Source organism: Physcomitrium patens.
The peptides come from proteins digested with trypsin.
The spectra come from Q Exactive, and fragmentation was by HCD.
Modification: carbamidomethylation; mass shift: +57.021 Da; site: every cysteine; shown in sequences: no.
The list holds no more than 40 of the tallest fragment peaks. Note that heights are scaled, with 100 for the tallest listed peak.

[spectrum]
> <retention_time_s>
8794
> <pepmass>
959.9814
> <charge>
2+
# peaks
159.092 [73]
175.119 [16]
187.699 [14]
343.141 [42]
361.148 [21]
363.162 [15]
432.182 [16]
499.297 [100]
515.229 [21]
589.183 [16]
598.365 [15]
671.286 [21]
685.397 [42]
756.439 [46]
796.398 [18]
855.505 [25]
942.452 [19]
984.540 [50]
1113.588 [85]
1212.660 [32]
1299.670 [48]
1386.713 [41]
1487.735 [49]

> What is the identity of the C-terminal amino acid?
It is arginine (R).

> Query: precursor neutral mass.
Multiplying (m/z − 1.00728) by 2 gives a neutral mass of 1917.948 Da.

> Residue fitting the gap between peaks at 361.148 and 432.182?
The step is 71.034; alanine (A) has residue mass 71.037 and matches it.

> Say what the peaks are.
- Imm-W, 159.092
- y_1, 175.119
- b_3-H2O, 343.141
- b_3, 361.148
- b_4, 432.182
- y_5, 499.297
- b_5-H2O, 515.229
- y_6, 598.365
- y_7, 685.397
- y_8, 756.439
- y_9, 855.505
- y_10, 984.540
- y_11, 1113.588
- y_12, 1212.660
- y_13, 1299.670
- y_14, 1386.713

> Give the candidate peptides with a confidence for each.
SSWATSSVEEVASVGPGIR (0.99)

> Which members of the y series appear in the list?
y1, y5, y6, y7, y8, y9, y10, y11, y12, y13 and y14.

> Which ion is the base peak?
m/z 499.297, ion y_5, the last 5 residues (GPGIR), charge 1+.

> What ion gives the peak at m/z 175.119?
m/z 175.119: y_1, the last residue (R), charge 1+.

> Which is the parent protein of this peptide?
(S)-2-hydroxy-acid oxidase (LOC112275230, A9RJ44), residues 109 to 127 (not unique: other genes encoding it, 1).